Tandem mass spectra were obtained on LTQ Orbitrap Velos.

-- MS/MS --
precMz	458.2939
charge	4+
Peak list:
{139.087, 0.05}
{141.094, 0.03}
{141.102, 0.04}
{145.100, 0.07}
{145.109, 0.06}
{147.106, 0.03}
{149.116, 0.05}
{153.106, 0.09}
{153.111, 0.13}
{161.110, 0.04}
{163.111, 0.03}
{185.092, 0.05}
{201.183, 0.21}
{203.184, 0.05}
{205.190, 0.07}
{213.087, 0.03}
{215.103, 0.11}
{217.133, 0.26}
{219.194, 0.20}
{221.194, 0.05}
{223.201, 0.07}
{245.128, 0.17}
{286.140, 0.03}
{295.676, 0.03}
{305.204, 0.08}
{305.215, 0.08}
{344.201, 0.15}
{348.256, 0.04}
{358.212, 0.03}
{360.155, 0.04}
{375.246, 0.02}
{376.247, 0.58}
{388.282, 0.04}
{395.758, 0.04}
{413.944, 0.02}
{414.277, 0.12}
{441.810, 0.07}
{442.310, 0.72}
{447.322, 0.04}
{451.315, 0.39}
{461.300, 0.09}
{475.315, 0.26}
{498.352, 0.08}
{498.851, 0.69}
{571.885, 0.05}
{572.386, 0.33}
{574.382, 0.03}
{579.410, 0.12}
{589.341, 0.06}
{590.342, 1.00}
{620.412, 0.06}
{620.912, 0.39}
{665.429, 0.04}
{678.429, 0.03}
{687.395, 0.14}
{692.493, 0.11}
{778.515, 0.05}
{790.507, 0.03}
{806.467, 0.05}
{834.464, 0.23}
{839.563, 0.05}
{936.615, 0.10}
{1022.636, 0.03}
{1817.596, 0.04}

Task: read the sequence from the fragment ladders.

The precursor's neutral mass is 1829.146 Da, given m/z 458.2939 and charge 4+.

In the b series, reading runs from the N-terminus and begins at a proton (1.007):
b1 376.247: +375.240 = A with the terminal +304.21
b2 475.315: +99.068 = V
b3 590.342: +115.027 = D
b4 687.395: +97.053 = P
b5 834.464: +147.069 = F
Subtracting water and the last b ion from MH+: 977.68 = a gap, left open

So far the sequence reads [iTRAQ8plex]-AVDPF<gap 977.68>, with masses in place of the unread parts.

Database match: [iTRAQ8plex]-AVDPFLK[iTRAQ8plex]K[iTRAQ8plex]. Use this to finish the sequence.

LK[iTRAQ8plex]K[iTRAQ8plex] weighs 977.685, for the gap of 977.68.
Calculated mass 1829.154 Da; observed 1829.146 Da.

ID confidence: near certain
Assigned peaks: [(590.342, "b3"), (442.310, "y2(2+)"), (498.851, "y3(2+)"), (376.247, "b1"), (620.912, "y5(2+)"), (451.315, "y1"), (572.386, "y4(2+)"), (217.133, "internal-PF-28"), (475.315, "b2"), (834.464, "b5"), (245.128, "internal-PF"), (687.395, "b4"), (414.277, "y5(3+)"), (215.103, "internal-VD"), (305.215, "cleaved tag"), (185.092, "internal-DP-28"), (806.467, "a5"), (360.155, "internal-DPF"), (447.322, "a2"), (348.256, "a1"), (358.212, "internal-PFL"), (678.429, "y6(2+)"), (213.087, "internal-DP"), (790.507, "internal-PFLK[iTRAQ8plex]")]